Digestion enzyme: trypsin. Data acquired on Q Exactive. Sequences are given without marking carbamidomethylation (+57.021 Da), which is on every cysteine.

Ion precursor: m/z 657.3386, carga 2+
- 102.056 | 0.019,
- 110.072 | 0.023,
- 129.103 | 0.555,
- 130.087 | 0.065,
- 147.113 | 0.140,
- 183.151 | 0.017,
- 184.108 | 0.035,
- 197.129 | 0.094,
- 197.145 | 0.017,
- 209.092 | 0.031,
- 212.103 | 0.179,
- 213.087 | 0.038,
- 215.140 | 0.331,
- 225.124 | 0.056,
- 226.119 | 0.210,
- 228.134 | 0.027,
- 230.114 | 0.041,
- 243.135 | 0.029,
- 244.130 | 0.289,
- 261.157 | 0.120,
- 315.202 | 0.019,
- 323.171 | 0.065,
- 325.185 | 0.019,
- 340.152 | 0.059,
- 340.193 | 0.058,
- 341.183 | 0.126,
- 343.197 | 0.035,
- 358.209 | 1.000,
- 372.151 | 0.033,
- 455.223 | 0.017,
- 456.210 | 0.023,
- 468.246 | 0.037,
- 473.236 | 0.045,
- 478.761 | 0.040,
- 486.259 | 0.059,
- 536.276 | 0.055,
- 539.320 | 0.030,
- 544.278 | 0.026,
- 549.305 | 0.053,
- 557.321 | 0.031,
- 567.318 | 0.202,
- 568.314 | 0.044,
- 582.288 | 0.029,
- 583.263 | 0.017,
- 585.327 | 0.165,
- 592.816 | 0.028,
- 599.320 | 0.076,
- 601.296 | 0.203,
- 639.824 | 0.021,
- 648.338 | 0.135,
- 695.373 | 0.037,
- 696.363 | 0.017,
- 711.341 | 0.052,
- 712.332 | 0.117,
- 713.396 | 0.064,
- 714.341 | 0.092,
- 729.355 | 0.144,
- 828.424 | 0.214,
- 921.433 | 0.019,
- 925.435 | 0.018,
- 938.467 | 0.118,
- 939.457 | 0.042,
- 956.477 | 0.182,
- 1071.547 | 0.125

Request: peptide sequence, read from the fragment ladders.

The neutral mass of the precursor (m/z 657.3386, 2+) is 1312.663 Da.

Here is the y series, read from the C-terminus and starting from water plus a proton (19.018):
y1 147.113: +128.095 = K
y2 261.157: +114.044 = N
y3 358.209: +97.052 = P
y4 473.236: +115.027 = D
y5 544.278: +71.042 = A
y6 601.296: +57.018 = G
y7 729.355: +128.059 = Q
y8 828.424: +99.069 = V
y10 1071.547: +243.123 = a gap, perhaps D + K, or R + S
Mass difference, last y ion to MH+: 242.12 = a gap, perhaps E + L/I, or K + N

b series (read from the N-terminus; start 1.007, a proton):
b2 243.135: +242.128 = a gap, perhaps E + L/I, or K + N
b4 486.259: +243.124 = a gap, perhaps D + K, or R + S
b5 585.327: +99.068 = V
b ion 956.477: +371.150 = unidentified residues
What is left from the last b ion to MH+ less water: 339.18 = unidentified residues

Sequence with mass gaps: [242.128 Da][243.124 Da]VQGADPNK.

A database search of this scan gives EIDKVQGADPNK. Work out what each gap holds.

- EI: calculated 242.127, observed 242.128
- DK: calculated 243.122, observed 243.124
Total: 1312.662 Da calculated, 1312.663 Da from the precursor.

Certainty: 0.99
Matched peaks: 358.209 y3, 129.103 y1-H2O, 215.140 a2, 244.130 y2-NH3, 828.424 y8, 601.296 y6, 567.318 b5-H2O, 956.477 b9, 212.103 int PN, 585.327 b5, 729.355 y7, 147.113 y1, 648.338 parent-H2O²⁺, 341.183 y3-NH3, 1071.547 y10, 261.157 y2, 938.467 b9-H2O, 712.332 y7-NH3, 130.087 y1-NH3, 486.259 b4, 340.152 b3-H2O, 225.124 b2-H2O, 536.276 y10²⁺, 711.341 y7-H2O, 473.236 y4, 478.761 y9²⁺, 213.087 int DP, 695.373 b6-H2O, 468.246 b4-H2O, 343.197 int DKV, 184.108 int PN-CO, 372.151 int QGAD, 243.135 b2, 592.816 y11²⁺, 228.134 int VQ, 544.278 y5, 456.210 y4-NH3, 102.056 a1, 696.363 b6-NH3, 455.223 y4-H2O